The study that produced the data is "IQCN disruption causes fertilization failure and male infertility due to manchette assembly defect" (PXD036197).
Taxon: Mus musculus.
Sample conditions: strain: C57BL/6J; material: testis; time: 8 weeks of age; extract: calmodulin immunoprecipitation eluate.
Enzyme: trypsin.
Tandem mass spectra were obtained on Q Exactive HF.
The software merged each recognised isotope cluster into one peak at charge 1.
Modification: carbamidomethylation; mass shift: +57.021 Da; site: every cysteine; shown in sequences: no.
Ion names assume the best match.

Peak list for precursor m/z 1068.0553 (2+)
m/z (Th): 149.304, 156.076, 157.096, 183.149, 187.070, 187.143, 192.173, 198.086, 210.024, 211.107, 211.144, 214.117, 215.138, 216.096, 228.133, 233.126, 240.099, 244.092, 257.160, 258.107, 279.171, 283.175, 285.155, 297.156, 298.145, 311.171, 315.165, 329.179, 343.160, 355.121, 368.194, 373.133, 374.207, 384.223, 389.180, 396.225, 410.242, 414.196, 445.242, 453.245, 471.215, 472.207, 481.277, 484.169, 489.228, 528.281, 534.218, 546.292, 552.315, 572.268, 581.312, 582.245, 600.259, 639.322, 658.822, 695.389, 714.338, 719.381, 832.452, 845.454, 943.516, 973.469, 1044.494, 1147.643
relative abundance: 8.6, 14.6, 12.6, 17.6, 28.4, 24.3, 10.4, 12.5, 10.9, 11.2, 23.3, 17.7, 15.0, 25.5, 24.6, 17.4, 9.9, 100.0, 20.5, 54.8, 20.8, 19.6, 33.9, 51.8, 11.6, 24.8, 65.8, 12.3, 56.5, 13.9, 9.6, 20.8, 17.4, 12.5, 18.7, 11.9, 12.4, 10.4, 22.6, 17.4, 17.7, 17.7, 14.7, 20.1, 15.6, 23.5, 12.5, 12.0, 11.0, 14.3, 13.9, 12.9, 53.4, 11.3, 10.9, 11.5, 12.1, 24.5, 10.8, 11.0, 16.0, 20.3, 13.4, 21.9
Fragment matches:
187.070  b2
216.096  a3
228.133  int(AGV)
244.092  b3
279.171  y2
285.155  int(GVQ)
311.171  int(NTI-H2O)
315.165  a4
329.179  int(NTI)
343.160  b4
374.207  int(PIY)
414.196  int(GVQE)
445.242  int(PIYA)
471.215  b5
546.292  int(PIYAT)
572.268  a6
582.245  b6-H2O
600.259  b6
973.469  b9
1044.494  b10
Proposed peptide: DAGVQEPIYATIGAGVVNTIF
Conf.: 0.85
Competing matches: none close
PTMs: none | Formula: C97H151N23O31 | Theoretical neutral mass: 2134.0946 Da | Error: +0.7 ppm | Explained intensity: 44% | From protein: Solute carrier family 2, facilitated glucose transporter member 3 (Slc2a3, P32037) | Taxon: Mus musculus | Precursor neutral mass: 2134.096 Da | Peptide ends: one end was not made by the enzyme | Order not fixed by the main ion series: D1-A2, P7-Y9, T11-T19, I20-F21